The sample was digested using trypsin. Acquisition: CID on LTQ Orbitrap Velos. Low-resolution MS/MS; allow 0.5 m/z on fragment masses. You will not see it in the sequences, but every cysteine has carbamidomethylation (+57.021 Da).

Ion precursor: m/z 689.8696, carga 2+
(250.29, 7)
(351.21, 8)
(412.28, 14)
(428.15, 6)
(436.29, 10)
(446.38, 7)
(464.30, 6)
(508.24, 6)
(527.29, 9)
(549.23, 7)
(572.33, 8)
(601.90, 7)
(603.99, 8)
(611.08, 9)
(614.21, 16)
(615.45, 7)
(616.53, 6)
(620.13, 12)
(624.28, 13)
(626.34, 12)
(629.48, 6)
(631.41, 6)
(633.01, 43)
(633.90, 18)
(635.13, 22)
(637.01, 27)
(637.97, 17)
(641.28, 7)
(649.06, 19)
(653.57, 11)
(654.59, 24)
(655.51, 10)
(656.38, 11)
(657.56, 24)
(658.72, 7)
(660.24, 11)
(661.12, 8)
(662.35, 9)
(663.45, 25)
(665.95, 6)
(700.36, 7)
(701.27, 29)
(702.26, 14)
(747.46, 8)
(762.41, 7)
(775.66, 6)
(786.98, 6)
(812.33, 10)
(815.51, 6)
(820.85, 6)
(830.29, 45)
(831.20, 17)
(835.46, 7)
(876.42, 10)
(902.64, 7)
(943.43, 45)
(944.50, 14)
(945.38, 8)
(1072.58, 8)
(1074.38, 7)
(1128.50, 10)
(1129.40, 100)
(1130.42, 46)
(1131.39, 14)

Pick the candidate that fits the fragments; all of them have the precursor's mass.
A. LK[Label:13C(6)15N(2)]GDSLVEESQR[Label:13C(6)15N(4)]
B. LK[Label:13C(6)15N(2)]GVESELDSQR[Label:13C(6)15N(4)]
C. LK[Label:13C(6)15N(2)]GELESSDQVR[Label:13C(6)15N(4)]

Answer C: LK[Label:13C(6)15N(2)]GELESSDQVR[Label:13C(6)15N(4)]. Matches (b and y ions) = 5 for A, 4 for B and 13 for C.

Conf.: 0.99
Peaks accounted for:
1129.40 y10
1130.42 y10 M+1
943.43 y8
830.29 y7
633.01 y11^2
701.27 y6
831.20 y7 M+1
614.21 y5
944.50 y8 M+1
702.26 y6 M+1
412.28 y3
660.24 b6-18
812.33 y7-18
436.29 b4
527.29 y4
1072.58 y9
351.21 y6^2
549.23 b5
835.46 b8-17